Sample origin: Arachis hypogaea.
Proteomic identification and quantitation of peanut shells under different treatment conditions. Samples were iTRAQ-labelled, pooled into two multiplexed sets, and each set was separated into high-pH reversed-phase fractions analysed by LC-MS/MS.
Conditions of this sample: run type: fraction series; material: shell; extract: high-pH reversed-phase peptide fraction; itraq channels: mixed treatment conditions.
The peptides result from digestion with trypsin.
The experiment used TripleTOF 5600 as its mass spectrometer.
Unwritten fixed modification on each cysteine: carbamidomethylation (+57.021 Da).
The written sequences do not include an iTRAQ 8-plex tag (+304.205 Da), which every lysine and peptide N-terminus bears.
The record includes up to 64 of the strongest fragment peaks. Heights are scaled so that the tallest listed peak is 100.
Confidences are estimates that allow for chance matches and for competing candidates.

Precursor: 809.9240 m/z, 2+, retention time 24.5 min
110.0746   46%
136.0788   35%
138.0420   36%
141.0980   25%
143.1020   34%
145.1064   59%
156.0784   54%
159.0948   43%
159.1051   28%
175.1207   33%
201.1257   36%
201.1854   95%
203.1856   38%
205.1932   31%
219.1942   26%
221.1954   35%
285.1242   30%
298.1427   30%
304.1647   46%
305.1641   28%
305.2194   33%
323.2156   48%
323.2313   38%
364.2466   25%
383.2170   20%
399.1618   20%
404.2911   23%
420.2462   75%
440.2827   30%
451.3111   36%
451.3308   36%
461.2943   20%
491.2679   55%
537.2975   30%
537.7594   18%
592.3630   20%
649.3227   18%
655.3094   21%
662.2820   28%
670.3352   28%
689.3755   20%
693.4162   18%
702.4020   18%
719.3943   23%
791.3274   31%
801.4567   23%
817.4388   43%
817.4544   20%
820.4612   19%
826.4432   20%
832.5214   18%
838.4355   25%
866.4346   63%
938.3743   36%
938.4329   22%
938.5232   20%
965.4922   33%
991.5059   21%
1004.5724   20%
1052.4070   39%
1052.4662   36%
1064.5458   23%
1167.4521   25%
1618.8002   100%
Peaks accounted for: 420.25 -> b1, 866.43 -> b5, 491.27 -> b2, 156.08 -> y1, 965.49 -> b6, 285.12 -> y2, 399.16 -> y3
Shortlist:
- DAPMFVVGVNEH (99%)
Modified residues: only the fixed ones; Elemental formula: C65[13C]7H111N18[15N]O21S; Precursor mass error: +12.8 ppm; Share of listed intensity explained: 16%; Neutral mass: 1617.833 Da